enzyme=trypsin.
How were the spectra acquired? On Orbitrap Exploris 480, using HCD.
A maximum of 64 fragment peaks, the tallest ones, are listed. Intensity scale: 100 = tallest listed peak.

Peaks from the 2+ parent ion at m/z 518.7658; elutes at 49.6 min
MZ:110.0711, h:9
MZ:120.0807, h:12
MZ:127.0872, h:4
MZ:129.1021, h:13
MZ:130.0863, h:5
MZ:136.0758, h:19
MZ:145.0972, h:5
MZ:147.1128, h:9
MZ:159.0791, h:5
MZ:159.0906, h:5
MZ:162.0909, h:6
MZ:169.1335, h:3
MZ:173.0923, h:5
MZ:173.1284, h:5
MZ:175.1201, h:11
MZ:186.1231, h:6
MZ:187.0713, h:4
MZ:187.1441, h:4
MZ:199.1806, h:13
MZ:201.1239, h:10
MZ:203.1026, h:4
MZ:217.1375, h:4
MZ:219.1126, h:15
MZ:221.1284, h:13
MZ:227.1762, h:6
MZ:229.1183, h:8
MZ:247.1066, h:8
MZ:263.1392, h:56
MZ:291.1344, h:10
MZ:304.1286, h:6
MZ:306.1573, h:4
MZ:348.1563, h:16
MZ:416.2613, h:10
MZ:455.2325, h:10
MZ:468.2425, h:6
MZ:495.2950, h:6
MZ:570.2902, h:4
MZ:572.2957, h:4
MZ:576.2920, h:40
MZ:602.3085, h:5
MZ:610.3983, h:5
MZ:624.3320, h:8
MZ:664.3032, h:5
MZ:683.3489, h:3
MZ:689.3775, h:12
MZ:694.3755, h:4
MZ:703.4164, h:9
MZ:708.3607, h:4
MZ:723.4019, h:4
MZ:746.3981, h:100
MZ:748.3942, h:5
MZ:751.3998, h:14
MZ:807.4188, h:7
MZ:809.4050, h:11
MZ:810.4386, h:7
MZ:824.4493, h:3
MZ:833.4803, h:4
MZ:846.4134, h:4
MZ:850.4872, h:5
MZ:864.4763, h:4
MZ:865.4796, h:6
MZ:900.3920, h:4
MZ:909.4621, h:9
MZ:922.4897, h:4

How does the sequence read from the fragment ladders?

Neutral mass 1035.517 Da (precursor m/z 518.7658, 2+).

y ions in order from the C-terminus, measured from water plus a proton (19.018):
y1 175.1201: +156.1023 = R
y(n) 416.2613: +241.1412 = a gap consistent with L/I + Q
y(n) 576.2920: +160.0307 = C(+57.02)
y(n) 689.3775: +113.0855 = L/I
y(n) 746.3981: +57.0206 = G
y(n) 909.4621: +163.0640 = Y
From the end of the y ladder to the whole peptide (MH+): 127.06 = T with the terminal +26.02

b series (read from the N-terminus; start 1.007, a proton):
b(n) 291.1344: +290.1271 = a gap, left open
b(n) 348.1563: +57.0219 = G

The steps fix (+26)-TYGLC(cam)(241.1412 Da)R, where a mass stands for residues that they leave open. I and L are not distinguished.

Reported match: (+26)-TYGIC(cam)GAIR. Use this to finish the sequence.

Gap 241.1412 -> GAI (241.143)
The peptide's calculated mass is 1035.517 Da.

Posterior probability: 85%
Assignments:
* 746.40 = y7
* 263.14 = a2
* 576.29 = y5
* 136.08 = immonium Y
* 348.16 = b3
* 689.38 = y6
* 175.12 = y1
* 455.23 = y8²⁺
* 416.26 = y4
* 291.13 = b2
* 909.46 = y8